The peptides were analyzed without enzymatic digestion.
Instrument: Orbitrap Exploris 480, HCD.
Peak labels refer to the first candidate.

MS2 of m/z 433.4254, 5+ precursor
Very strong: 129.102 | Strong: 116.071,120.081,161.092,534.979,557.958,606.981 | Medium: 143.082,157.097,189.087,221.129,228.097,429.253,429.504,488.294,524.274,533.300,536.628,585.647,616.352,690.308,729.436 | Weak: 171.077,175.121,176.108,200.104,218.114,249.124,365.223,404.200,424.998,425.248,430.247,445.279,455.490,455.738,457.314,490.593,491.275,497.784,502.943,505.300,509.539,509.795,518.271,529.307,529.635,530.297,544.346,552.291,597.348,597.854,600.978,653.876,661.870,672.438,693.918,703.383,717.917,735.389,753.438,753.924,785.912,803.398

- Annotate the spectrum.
  175.12 y1; 488.29 y5; 616.35 y6; 729.44 y7; 365.22 y7^2+; 497.78 y10^2+; 533.30 y11^2+; 597.35 y12^2+; 661.87 y13^2+; 735.39 y14^2+; 490.59 y14^3+; 785.91 y15^2+; 524.27 y15^3+; 557.96 y16^3+; 606.98 y17^3+; 189.09 b2; 703.38 y14-64^2+; 171.08 b2-18; 228.10 b3-18; 161.09 a2; 218.11 a3; 129.10 internal-GV-28; 157.10 internal-GV; 200.10 internal-AGA; 221.13 internal-FT-28; 249.12 internal-FT; 120.08 imm F; 597.85 y12^2+ M+1

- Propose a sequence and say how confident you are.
  STGVFTTM(+15.99)EKAGAHLQGGAKR
Confidence in the match: 0.99

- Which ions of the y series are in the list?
  y1, y5, y6, y7, y10, y11, y12, y13, y14, y15, y16 and y17.

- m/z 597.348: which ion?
  m/z 597.348 is y12^2+: the last 12 residues (KAGAHLQGGAKR), charge 2+.

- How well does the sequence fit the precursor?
  Using the theoretical m/z of 433.4253, one obtains an error of +0.2 ppm.